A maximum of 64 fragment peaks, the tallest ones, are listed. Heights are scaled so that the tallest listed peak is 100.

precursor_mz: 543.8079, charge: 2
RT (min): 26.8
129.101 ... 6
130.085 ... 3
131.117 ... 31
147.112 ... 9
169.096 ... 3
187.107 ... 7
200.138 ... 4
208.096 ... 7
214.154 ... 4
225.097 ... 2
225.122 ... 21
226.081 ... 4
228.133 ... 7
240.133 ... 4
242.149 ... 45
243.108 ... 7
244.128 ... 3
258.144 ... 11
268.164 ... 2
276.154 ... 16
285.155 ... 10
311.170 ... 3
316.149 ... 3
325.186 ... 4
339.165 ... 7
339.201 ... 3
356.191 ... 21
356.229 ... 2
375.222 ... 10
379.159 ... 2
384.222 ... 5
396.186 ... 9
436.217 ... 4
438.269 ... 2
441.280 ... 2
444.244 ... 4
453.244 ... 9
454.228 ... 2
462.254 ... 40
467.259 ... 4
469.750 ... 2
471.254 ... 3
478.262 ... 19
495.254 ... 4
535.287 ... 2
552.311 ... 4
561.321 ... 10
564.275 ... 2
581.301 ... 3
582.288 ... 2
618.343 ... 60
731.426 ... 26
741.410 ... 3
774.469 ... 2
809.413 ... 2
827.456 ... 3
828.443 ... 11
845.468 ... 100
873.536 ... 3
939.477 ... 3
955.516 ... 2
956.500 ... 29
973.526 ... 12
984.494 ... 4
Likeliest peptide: IQNLGVSVEK (0.99)
Modified residues: none
Elemental formula: C47H83N13O16
Monoisotopic mass: 1085.6081 Da
Bonds covered: 9 of 9
Species: Flavobacterium johnsoniae
Precursor neutral mass: 1085.601 Da
Explained peaks:
| m/z | ion |
|---|---|
| 845.47 | y8 |
| 618.34 | y6 |
| 242.15 | b2 |
| 462.25 | y4 |
| 956.50 | y9-NH3 |
| 731.43 | y7 |
| 356.19 | b3 |
| 225.12 | b2-NH3 |
| 478.26 | y9-H2O^2 |
| 276.15 | y2 |
| 973.53 | y9 |
| 258.14 | y2-H2O |
| 828.44 | y8-NH3 |
| 375.22 | y3 |
| 285.16 | internal-NLG |
| 561.32 | y5 |
| 147.11 | y1 |
| 228.13 | internal-NL |
| 243.11 | internal-QN |
| 339.17 | b3-NH3 |
| 187.11 | internal-VS |
| 129.10 | y1-H2O |
| 384.22 | internal-NLGV |
| 200.14 | internal-NL-CO |
| 444.24 | y4-H2O |
| 214.15 | a2 |
| 130.09 | y1-NH3 |
| 244.13 | internal-GVS |
| 169.10 | internal-VS-H2O |
| 827.46 | y8-H2O |
| 316.15 | internal-SVE |
| 955.52 | y9-H2O |

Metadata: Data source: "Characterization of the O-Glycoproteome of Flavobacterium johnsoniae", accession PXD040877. The sample originates from Flavobacterium johnsoniae UW101. enzyme=trypsin. Source instrument: Orbitrap Fusion Lumos.